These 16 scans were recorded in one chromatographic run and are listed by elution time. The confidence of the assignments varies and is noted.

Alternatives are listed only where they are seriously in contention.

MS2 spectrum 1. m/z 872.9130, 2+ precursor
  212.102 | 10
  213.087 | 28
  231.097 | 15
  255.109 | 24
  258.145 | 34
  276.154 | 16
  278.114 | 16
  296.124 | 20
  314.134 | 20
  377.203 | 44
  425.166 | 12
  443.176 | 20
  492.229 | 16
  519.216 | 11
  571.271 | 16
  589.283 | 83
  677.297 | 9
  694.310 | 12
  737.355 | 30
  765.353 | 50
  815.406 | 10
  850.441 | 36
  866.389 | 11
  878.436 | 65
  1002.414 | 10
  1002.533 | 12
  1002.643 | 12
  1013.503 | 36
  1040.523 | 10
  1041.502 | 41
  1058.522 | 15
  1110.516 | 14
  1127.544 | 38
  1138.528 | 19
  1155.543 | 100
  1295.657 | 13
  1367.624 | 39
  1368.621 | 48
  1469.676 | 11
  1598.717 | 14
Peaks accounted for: 212.102 [int NP] | 213.087 [int PD] | 231.097 [int TE] | 255.109 [b2-NH3] | 258.145 [y2-H2O] | 276.154 [y2] | 278.114 [int YN] | 296.124 [int PDT-H2O] | 314.134 [int PDT] | 377.203 [y3] | 443.176 [int PDTE] | 492.229 [y4] | 519.216 [b4-NH3] | 571.271 [y5-H2O] | 589.283 [y5] | 694.310 [b6] | 737.355 [a7] | 765.353 [b7] | 850.441 [a8] | 866.389 [y7] | 878.436 [b8] | 1013.503 [a9] | 1041.502 [b9] | 1127.544 [a10] | 1155.543 [b10] | 1367.624 [b12] | 1368.621 [b12 iso1]
Interpretation: DRYTASAIYNPDTEK picked at isotope +1
ID confidence: very strong, 99%
Alternatives: none in contention
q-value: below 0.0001

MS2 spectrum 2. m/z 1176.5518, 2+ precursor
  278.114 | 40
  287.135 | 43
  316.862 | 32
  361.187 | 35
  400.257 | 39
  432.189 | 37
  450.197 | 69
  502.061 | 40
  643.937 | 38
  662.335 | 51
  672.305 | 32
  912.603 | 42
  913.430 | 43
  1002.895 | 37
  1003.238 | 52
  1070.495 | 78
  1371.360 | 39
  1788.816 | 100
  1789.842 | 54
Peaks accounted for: 278.114 [int GGY] | 287.135 [b4] | 432.189 [b5-H2O] | 450.197 [b5] | 662.335 [y6] | 1070.495 [y10] | 1788.816 [y16]
Interpretation: ATGGYIPSLEEYSASYGLTDEK picked at isotope +1
ID confidence: weak, 60%
Alternatives: none in contention

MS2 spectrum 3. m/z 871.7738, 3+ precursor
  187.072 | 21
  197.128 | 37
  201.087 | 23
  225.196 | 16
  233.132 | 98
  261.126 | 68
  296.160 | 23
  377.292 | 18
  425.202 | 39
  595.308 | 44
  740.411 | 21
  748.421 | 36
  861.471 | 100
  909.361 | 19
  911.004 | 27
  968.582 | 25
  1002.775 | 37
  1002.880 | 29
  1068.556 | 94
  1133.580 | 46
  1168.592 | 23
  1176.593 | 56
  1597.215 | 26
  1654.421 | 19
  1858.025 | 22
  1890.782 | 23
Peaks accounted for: 187.072 [int EG] | 197.128 [b2-CH4SO] | 233.132 [a2] | 261.126 [b2] | 748.421 [y12++] | 861.471 [y14++] | 911.004 [y15++] | 968.582 [y8] | 1068.556 [y18++] | 1176.593 [y20++]
Interpretation: M[+15.9949]LSEGEEVPEHFSRPEVLEILR picked at isotope +1
ID confidence: strong, 90%
Alternatives: none in contention
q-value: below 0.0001

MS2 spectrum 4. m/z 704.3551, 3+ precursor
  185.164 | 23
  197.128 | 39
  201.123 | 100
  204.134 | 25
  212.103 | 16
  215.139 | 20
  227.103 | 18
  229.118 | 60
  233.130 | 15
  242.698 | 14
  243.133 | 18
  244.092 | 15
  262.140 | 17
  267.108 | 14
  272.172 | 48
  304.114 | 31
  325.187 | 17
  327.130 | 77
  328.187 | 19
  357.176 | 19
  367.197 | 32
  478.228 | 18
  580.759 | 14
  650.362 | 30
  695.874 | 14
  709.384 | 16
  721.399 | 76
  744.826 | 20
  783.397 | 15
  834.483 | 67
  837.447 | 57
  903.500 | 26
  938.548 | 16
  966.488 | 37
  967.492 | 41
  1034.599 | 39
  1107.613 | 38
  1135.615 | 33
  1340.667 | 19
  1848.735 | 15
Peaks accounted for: 201.123 [a2] | 204.134 [y2] | 229.118 [b2] | 328.187 [b3] | 367.197 [y3] | 478.228 [y4-NH3] | 709.384 [y6] | 837.447 [y8] | 966.488 [y9] | 967.492 [y9 iso1]
Interpretation: DLVWDSDVTIEGATLQYGK picked at isotope +1
ID confidence: strong, 90%
Alternatives: none in contention
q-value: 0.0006

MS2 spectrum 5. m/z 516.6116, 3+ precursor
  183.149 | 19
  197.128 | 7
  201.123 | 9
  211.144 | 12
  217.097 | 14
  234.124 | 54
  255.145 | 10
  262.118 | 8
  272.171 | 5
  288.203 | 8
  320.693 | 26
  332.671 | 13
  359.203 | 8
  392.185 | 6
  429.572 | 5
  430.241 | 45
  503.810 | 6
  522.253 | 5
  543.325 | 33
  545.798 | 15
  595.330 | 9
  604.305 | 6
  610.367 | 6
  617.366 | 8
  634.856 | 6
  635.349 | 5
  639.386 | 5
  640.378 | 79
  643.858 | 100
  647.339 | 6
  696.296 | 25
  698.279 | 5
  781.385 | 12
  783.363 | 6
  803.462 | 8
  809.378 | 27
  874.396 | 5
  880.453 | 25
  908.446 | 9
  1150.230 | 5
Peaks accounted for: 183.149 [int PL-CO] | 197.128 [int PV] | 211.144 [int PL] | 234.124 [a2] | 255.145 [y2-NH3] | 262.118 [b2] | 272.171 [y2] | 320.693 [y6++] | 359.203 [y3] | 429.572 [y12+++] | 430.241 [y4] | 543.325 [y5] | 545.798 [y10++] | 595.330 [y11++] | 634.856 [y12-H2O++] | 635.349 [y12-NH3++] | 640.378 [y6] | 643.858 [y12++] | 647.339 [int PVSE[+21.9819]LV] | 696.296 [b6] | 781.385 [a7] | 809.378 [b7] | 880.453 [a8] | 908.446 [b8]
Interpretation: NFPVSELVPLASPR and a sodium ion in place of a proton (+21.982 Da), position not fixed by the fragments
ID confidence: strong, 90%
Alternatives: none in contention

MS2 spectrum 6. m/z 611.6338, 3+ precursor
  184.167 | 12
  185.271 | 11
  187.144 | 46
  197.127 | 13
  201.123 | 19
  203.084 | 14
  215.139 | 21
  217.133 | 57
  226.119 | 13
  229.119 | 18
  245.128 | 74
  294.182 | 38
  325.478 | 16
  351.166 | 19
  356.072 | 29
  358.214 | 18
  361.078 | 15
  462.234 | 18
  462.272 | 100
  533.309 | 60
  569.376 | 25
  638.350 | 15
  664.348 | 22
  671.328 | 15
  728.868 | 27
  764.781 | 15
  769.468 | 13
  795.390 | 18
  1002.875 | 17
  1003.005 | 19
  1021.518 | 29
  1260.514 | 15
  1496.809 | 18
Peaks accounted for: 187.144 [a2] | 197.127 [b2-H2O] | 215.139 [b2] | 294.182 [y2] | 358.214 [int PFI] | 462.272 [y4] | 533.309 [y5] | 664.348 [y6] | 795.390 [y7]
Interpretation: LTPFISSM[+15.9949]GSMMAPAFK picked at isotope +1
ID confidence: strong, 85%
Alternatives: none in contention
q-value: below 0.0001

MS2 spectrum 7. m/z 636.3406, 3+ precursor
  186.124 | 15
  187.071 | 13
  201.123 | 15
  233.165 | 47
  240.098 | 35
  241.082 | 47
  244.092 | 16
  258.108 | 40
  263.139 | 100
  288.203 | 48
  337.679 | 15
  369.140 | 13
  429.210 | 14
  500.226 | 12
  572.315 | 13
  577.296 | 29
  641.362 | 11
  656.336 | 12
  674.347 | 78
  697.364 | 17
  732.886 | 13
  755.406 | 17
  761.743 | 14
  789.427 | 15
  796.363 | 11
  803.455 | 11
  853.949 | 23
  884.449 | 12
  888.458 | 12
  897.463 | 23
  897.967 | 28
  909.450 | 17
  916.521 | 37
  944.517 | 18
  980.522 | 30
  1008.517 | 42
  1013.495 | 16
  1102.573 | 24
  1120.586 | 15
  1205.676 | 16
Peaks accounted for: 201.123 [b2] | 337.679 [y6++] | 572.315 [y11++] | 577.296 [y5] | 656.336 [y6-H2O] | 674.347 [y6] | 697.364 [y13++] | 732.886 [y14++] | 789.427 [y15++] | 853.949 [y16++] | 888.458 [y17-H2O++] | 897.463 [y17++] | 897.967 [y17++ iso1] | 1102.573 [b11-H2O] | 1120.586 [b11]
Interpretation: LSELAEVVGLSIPSVSER and a sodium ion in place of a proton (+21.982 Da), position not fixed by the fragments
ID confidence: strong, 90%
Alternatives: none in contention

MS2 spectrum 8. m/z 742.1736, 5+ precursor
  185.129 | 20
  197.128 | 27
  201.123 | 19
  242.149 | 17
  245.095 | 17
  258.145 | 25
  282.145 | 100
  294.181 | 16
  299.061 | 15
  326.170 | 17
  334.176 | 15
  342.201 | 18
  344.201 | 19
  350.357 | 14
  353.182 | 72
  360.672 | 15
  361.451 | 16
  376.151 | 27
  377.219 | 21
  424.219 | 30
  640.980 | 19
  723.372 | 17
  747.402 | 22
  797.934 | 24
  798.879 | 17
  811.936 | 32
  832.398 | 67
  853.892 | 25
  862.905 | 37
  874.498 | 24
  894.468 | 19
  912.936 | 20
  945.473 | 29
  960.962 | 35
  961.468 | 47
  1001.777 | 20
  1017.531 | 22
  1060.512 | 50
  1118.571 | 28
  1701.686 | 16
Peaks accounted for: 185.129 [b2] | 242.149 [b3] | 258.145 [y2-H2O] | 326.170 [int PVE] | 334.176 [int VFS] | 640.980 [y16+++] | 747.402 [b7] | 811.936 [b15++] | 853.892 [y14-H2O++] | 862.905 [y14++] | 874.498 [y7] | 960.962 [y16++] | 961.468 [y16++ iso1] | 1118.571 [y9]
Interpretation: LAGYKDVKPM[+15.9949]VFSGLYPVESNEFEDLRESLEK picked at isotope +1
ID confidence: strong, 85%
Alternatives: none in contention
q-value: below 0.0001

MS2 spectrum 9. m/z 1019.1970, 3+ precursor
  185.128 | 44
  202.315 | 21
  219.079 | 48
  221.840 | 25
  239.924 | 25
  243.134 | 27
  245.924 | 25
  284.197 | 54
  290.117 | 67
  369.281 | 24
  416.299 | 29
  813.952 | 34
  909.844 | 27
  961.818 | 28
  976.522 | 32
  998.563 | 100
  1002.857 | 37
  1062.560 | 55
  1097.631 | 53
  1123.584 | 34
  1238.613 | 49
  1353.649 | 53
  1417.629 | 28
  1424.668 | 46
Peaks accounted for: 185.128 [b2] | 284.197 [b3] | 416.299 [y3] | 976.522 [b11-NH3] | 998.563 [y9-CH4SO] | 1062.560 [y9] | 1097.631 [y10-CH4SO]
Interpretation: LAVLEPAGAGNYYEAFNIVPSSM[+15.9949]LDKLR picked at isotope +1
ID confidence: weak, 55%
Alternatives: none in contention

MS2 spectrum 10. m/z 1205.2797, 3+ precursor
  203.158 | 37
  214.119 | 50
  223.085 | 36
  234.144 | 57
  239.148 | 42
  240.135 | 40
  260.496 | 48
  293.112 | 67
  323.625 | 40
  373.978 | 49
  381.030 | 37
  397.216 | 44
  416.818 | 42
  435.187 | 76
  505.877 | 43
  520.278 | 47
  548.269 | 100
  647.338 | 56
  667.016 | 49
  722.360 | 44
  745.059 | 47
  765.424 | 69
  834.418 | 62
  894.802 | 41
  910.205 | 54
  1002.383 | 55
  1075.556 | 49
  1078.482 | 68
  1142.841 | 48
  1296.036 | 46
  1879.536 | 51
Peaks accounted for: 234.144 [y2] | 435.187 [b4] | 520.278 [a5] | 548.269 [b5] | 647.338 [b6] | 834.418 [y8] | 1075.556 [b10] | 1078.482 [y10]
Interpretation: AAYELVSDIIKEEVNVQKIEYVEDEDGSVISK picked at isotope +2
ID confidence: weak, 55%
Alternatives: none in contention

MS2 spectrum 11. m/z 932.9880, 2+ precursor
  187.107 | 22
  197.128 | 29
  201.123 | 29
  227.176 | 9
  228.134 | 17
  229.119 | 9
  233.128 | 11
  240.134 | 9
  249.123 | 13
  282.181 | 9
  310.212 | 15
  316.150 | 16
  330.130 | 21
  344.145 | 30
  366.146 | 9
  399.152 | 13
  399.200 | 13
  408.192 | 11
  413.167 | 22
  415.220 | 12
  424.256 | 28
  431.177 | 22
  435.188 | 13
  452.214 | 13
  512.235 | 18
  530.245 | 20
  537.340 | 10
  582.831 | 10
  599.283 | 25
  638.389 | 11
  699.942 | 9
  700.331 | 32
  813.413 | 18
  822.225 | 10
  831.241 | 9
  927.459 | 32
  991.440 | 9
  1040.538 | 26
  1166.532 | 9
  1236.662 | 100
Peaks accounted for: 187.107 [b2] | 197.128 [int VP] | 201.123 [int SI] | 228.134 [int LN] | 229.119 [int ID] | 249.123 [int TF] | 282.181 [b3-H2O] | 310.212 [int PVL] | 316.150 [int SID] | 330.130 [int DDV] | 344.145 [int IDD] | 366.146 [int FW[+31.9898]] | 415.220 [b4] | 424.256 [int PVLN] | 431.177 [int SIDD] | 435.188 [y3-NH3] | 452.214 [y3] | 512.235 [b5-H2O] | 530.245 [b5] | 537.340 [int PVLNL] | 599.283 [y4] | 638.389 [int PVLNLT] | 700.331 [y5] | 813.413 [y6] | 927.459 [y7] | 1040.538 [y8] | 1236.662 [y10]
Interpretation: VSIDDVPVLNLTFW[+31.9898]SK
ID confidence: strong, 90%
Alternatives: none in contention
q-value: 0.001

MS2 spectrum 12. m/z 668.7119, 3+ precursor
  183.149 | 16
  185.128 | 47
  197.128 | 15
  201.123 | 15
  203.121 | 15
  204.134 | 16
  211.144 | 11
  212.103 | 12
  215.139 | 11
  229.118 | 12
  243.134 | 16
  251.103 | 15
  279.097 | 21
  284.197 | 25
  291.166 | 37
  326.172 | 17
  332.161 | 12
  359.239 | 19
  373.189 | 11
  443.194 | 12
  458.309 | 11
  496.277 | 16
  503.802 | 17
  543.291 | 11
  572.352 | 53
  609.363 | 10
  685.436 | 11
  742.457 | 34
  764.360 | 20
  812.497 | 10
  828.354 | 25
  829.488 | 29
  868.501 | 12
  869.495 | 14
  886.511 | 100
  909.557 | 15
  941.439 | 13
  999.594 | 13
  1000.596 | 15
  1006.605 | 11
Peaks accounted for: 185.128 [b2] | 215.139 [int IE-CO] | 243.134 [int IE] | 284.197 [b3] | 359.239 [y3] | 458.309 [y4] | 572.352 [y5] | 609.363 [b6-H2O] | 685.436 [y6] | 742.457 [y7] | 829.488 [y8] | 868.501 [y9-H2O] | 886.511 [y9] | 999.594 [y10] | 1000.596 [y10 iso1]
Interpretation: IAVIETFTELGSGINVALR picked at isotope +1
ID confidence: very strong, 99%
Alternatives: none in contention
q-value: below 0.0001

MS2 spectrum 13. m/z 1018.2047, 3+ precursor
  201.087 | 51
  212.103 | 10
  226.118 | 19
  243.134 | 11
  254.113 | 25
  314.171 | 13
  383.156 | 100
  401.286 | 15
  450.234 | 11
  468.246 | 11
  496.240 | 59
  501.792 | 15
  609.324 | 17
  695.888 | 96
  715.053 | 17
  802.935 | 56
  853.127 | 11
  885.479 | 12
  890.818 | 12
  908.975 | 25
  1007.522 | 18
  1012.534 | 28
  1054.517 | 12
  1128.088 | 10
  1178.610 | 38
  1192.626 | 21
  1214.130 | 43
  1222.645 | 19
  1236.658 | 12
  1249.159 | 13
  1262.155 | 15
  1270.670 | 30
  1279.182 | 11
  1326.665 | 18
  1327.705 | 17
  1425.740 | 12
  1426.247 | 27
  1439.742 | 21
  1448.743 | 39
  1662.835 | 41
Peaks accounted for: 201.087 [int AE] | 226.118 [a3] | 243.134 [int EL] | 254.113 [b3] | 314.171 [int AEL] | 383.156 [b4] | 401.286 [y3] | 468.246 [a5] | 496.240 [b5] | 609.324 [b6] | 695.888 [y11++] | 802.935 [y13++] | 885.479 [y7-NH3] | 908.975 [y15++] | 1012.534 [precursor-NH3+++] | 1128.088 [y19-NH3++] | 1178.610 [y20-NH3++] | 1214.130 [y21-NH3++] | 1222.645 [y21++] | 1236.658 [b12] | 1270.670 [y22-NH3++] | 1279.182 [y22++] | 1326.665 [b24++] | 1439.742 [b26++] | 1448.743 [b14] | 1662.835 [b16]
Interpretation: [-18.0106]-EAAELIATEIGRPDVDLFEVSREELLR
ID confidence: very weak, 30%
Alternatives: none in contention

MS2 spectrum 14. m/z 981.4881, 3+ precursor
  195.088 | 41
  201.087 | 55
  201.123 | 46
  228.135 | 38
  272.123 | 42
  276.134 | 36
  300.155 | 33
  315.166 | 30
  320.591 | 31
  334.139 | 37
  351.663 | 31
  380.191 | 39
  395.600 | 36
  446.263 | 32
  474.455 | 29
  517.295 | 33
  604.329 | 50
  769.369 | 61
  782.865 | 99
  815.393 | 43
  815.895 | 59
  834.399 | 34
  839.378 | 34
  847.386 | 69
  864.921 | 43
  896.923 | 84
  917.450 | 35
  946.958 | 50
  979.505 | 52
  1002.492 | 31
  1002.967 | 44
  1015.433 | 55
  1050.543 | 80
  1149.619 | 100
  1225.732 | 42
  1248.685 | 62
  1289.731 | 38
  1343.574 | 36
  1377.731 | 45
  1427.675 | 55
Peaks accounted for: 195.088 [int GH] | 201.087 [int AE] | 201.123 [int LS] | 272.123 [int AEA] | 300.155 [int ELG] | 334.139 [int AFD] | 380.191 [int EHL] | 446.263 [y4] | 517.295 [y5] | 604.329 [y6] | 782.865 [b14++] | 847.386 [b15++] | 896.923 [b16++] | 979.505 [y9] | 1015.433 [b9] | 1050.543 [y10] | 1149.619 [y11] | 1248.685 [y12] | 1377.731 [y13] | 1427.675 [b13]
Interpretation: MGSNM[+15.9949]VEHLLELGHEVVAFDLSAEAVK picked at isotope +1
ID confidence: weak, 45%
Alternatives: M[+15.9949]GSNMVEHLLELGHEVVAFDLSAEAVK picked at isotope +1 - weak, 40%
These differ only in where the modification sits.

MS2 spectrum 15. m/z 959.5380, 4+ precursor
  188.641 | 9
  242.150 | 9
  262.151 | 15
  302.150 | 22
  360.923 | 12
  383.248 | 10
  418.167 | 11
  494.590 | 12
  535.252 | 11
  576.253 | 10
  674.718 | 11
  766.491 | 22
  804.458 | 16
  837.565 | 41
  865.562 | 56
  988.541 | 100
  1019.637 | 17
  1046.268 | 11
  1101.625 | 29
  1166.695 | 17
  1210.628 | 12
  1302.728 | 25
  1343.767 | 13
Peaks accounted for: 262.151 [y2] | 302.150 [int PGF] | 766.491 [b7] | 804.458 [y8] | 837.565 [a8] | 865.562 [b8] | 988.541 [y10] | 1019.637 [b10] | 1101.625 [y11] | 1166.695 [b11] | 1343.767 [y13]
Interpretation: RIVLGLNVPGFITYAQTIGYNVTNKLPSGVSSIVSR picked at isotope +1
ID confidence: strong, 85%
Alternatives: none in contention
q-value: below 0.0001

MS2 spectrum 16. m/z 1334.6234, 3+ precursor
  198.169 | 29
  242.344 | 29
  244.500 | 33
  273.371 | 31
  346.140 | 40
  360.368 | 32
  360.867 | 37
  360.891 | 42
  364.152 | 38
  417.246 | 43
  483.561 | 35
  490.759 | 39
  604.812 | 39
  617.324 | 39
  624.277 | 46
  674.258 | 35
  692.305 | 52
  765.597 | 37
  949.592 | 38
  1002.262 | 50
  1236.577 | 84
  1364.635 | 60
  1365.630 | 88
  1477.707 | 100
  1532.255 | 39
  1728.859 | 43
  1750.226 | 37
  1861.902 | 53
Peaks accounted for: 346.140 [b3-H2O] | 364.152 [b3] | 417.246 [y3] | 617.324 [y5] | 692.305 [b6-H2O] | 1236.577 [y10] | 1364.635 [y11] | 1365.630 [y11 iso1] | 1477.707 [y12] | 1861.902 [y16]
Interpretation: EAYFQAVSN[+0.9840]SSWAHEGYLVAAEILQDDEFLAELER
ID confidence: weak, 50%
Alternatives: EAYFQAVSNSSWAHEGYLVAAEILQDDEFLAELER picked at isotope +1 - very weak, 10%
The 1 Da shift has two readings: isotope or deamidation.

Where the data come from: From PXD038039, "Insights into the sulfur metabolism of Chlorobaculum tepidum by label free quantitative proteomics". Species of origin: Chlorobaculum tepidum TLS. Label-free proteomics of the green sulfur bacterium Chlorobaculum tepidum at different metabolic states: sulfur production (10 h), start (20 h) and end (40 h) of sulfur consumption after incubation. Whole cell lysates and purified extracellular sulfur globules were analysed. The sample: material: whole cell lysate; time: 40 hours post incubation. The proteins were cleaved with trypsin. Fragmentation type: HCD.